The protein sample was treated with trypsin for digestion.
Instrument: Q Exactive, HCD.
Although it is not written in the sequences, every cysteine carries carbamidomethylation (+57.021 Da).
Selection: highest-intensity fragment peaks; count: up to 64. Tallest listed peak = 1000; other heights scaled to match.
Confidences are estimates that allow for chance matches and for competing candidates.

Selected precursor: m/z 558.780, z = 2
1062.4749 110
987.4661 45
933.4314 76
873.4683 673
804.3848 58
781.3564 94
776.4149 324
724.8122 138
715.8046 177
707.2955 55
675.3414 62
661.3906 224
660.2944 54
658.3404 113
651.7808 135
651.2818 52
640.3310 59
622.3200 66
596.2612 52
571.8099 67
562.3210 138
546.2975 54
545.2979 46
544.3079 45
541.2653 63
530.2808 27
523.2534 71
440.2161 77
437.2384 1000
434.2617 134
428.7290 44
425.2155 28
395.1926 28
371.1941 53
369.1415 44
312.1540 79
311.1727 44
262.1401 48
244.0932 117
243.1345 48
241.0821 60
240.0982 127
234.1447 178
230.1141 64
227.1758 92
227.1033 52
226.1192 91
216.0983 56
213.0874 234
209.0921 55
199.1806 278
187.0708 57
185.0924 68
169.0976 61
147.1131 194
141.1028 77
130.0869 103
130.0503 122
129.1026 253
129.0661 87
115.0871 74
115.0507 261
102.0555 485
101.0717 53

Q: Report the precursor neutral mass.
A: 1115.545 Da, where the mass equals 2 times (m/z − 1.00728).

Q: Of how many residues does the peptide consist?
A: It contains 11 residues.

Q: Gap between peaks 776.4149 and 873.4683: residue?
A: The gap amounts to 97.0534; the matching residue is proline (P) at residue mass 97.0528.

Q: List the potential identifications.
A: GGEPDVQTVSK
Probability: 99%

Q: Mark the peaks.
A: 437.24 (y8^2), 873.47 (y8), 102.06 (Imm-E), 776.41 (y7), 115.05 (b2), 129.10 (y1-H2O), 213.09 (int. PD), 661.39 (y6), 147.11 (y1), 234.14 (y2), 562.32 (y5), 434.26 (y4), 244.09 (b3), 130.09 (y1-NH3), 312.15 (int. PDV), 440.22 (int. PDVQ), 185.09 (int. PD-CO), 230.11 (int. QT), 541.27 (int. PDVQT), 640.33 (int. PDVQTV), 187.07 (int. GE), 216.10 (a3), 209.09 (int. EP-H2O), 101.07 (Imm-Q), 227.10 (int. EP), 545.30 (y5-NH3), 544.31 (y5-H2O), 428.73 (y8-NH3^2)

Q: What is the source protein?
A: Nucleolar GTP-binding protein 2 (GNL2, A0A8V0YQ98, Gallus gallus), residues 501 to 511.